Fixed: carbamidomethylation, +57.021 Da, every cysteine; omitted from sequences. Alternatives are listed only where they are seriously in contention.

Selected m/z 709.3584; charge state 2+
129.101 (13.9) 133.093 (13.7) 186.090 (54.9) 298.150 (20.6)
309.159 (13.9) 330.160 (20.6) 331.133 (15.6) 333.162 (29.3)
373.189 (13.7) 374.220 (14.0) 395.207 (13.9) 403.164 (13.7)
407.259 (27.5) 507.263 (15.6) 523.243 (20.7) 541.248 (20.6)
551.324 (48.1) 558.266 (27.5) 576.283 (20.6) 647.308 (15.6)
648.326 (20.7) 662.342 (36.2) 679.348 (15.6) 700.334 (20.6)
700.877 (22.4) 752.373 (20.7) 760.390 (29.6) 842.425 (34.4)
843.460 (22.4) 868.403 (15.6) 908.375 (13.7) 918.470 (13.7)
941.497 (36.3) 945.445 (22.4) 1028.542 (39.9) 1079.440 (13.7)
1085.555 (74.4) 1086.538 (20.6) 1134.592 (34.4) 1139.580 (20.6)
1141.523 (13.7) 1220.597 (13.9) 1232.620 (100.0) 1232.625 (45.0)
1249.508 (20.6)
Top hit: GQFGSVYQGSFIK [very strong, 99%]
Modifications: none; Elemental formula: C66H96N16O19; Calculated monoisotopic mass: 1416.7038 Da; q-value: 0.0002; Source protein: Ulk1 protein (D915_007872, A0A4E0R791); Location: 18-30; Species: Fasciola hepatica; Observed mass: 1416.702 Da
Fragment annotation:
407.259: y3
551.324: y5
842.425: y7
941.497: y8
1028.542: y9
1085.555: y10
1232.625: y11
186.090: b2
333.162: b3
576.283: b6
129.101: y1-H2O
662.342: y6-NH3
558.266: b6-H2O

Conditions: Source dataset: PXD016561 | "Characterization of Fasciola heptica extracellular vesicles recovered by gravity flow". Taxon: Fasciola hepatica. Experimental condition: material: extracellular vesicles from excretory-secretory products; time: adult stage, 5 h culture; extract: gravity flow dialysis isolation. Protease used: trypsin.